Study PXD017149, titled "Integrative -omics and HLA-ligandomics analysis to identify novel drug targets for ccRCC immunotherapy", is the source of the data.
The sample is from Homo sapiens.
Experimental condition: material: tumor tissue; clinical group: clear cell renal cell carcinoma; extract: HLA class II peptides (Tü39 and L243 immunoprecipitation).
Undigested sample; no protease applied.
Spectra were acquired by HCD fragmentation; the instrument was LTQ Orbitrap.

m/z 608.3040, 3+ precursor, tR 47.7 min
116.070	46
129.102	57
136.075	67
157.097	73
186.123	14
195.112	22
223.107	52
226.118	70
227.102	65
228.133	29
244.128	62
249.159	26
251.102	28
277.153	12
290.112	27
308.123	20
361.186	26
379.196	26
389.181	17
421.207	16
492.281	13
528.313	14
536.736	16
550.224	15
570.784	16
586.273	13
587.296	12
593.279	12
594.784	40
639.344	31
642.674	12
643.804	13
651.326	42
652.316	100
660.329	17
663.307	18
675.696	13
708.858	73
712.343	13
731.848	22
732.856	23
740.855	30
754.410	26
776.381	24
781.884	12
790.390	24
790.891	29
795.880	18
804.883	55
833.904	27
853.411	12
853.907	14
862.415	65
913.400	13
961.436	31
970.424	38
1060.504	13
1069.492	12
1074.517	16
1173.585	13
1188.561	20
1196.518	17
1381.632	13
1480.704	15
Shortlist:
1. VGSYIYDRDPEGKVQP: 99%
Mods: none
Molecular formula: C81H123N21O27
Mass error: +0.2 ppm
Share of listed intensity explained: 67%
Bond coverage: 11 of 15
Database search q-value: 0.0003
Observed mass: 1821.890 Da
Explained peaks:
116.070 y(1)
129.102 a(2)
136.075 imm. Y
157.097 b(2)
186.123 int. GK
223.107 int. SY-CO
226.118 b(3)-H2O
227.102 y(2)-NH3
228.133 int. VQ
244.128 b(3)
249.159 int. YI-CO
251.102 int. SY
277.153 int. YI
290.112 int. GSY-H2O
308.123 int. GSY
389.181 b(4)-H2O
421.207 int. GSYI
528.313 y(5)
550.224 int. YDRD
570.784 y(10)++
639.344 y(6)-H2O
643.804 y(11)-NH3++
652.316 y(11)++
708.858 y(12)++
731.848 b(13)-H2O++
740.855 b(13)++
754.410 y(7)
790.390 b(14)++
790.891 b(14)++ M+1
833.904 y(14)++
853.411 y(15)-H2O++
853.907 y(15)-NH3++
862.415 y(15)++
1069.492 b(9)
1480.704 b(13)